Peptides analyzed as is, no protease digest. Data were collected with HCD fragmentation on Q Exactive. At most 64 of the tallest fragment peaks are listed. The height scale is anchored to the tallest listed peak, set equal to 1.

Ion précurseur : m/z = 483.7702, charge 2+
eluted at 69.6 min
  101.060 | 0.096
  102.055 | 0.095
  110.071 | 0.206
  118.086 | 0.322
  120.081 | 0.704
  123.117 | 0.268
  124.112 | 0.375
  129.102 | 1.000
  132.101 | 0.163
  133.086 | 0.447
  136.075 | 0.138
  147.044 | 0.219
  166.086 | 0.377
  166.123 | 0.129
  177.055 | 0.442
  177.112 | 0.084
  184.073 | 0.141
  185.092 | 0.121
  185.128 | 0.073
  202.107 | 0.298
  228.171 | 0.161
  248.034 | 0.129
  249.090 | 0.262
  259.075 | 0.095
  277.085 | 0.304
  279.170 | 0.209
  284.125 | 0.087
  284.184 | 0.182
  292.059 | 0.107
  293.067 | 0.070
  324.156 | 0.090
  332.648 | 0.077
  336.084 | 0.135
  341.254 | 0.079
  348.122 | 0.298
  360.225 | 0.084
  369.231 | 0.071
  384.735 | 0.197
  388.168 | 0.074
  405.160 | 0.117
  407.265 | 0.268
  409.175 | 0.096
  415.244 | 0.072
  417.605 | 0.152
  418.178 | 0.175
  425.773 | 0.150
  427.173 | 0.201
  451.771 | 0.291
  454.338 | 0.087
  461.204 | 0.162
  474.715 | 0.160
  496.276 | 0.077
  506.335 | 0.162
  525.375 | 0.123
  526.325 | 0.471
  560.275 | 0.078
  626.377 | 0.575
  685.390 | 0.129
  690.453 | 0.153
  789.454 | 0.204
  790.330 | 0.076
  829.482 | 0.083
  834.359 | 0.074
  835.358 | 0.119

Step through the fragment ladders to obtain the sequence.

Precursor: m/z 483.7702; charge: 2+; neutral mass: 965.526 Da.

y series, C-terminal end first, starting from the mass of water plus a proton (19.018):
y1 166.086: +147.068 = F
y2 279.170: +113.084 = L/I
y3 407.265: +128.095 = K
y4 506.335: +99.070 = V
y6 690.453: +184.118 = a gap that fits A + L/I (order open)
Final y -> MH+: 276.08 = a gap that fits E + M(+15.99) (order open)

Stepping through the b ions from the N-terminus, beginning from a proton (1.007):
b2 277.085: +276.078 = a gap that fits E + M(+15.99) (order open)
b3 348.122: +71.037 = A
b4 461.204: +113.082 = L/I
b5 560.275: +99.071 = V
The last b ion falls 388.25 short of MH+ minus water, which corresponds to a gap of unknown composition

Partial sequence: <gap 276.078>ALVKLF. Each L may be isoleucine.

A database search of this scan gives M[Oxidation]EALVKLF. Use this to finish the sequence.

Gap 276.078 -> M[Oxidation]E (276.078)
Calculated mass 965.526 Da; observed 965.526 Da.

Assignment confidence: 99%
Ions assigned: 102.055 = imm(E), 120.081 = imm(F), 166.086 = y1+, 249.090 = a2+, 259.075 = b2-H2O+, 277.085 = b2+, 279.170 = y2+, 284.125 = b3-CH4SO+, 341.254 = int LVK, 348.122 = b3+, 407.265 = y3+, 451.771 = precursor-CH4SO++, 454.338 = int LVKL, 461.204 = b4+, 496.276 = b5-CH4SO+, 506.335 = y4+, 560.275 = b5+, 690.453 = y6+